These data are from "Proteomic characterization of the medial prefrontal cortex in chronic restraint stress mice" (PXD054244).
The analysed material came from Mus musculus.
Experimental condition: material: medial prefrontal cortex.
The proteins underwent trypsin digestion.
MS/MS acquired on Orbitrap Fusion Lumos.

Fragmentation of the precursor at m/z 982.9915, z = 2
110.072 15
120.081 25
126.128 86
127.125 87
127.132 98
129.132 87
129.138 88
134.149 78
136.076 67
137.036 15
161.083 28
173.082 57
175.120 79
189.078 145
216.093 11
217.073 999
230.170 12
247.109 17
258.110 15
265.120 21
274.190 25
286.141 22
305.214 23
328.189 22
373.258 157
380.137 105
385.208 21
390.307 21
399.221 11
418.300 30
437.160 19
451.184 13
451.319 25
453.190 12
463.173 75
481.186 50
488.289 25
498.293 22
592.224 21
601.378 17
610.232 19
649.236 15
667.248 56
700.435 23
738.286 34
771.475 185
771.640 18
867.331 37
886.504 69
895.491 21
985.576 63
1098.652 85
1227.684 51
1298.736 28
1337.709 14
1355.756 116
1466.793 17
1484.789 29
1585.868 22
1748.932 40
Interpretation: unknown
Neutral mass: 1963.968 Da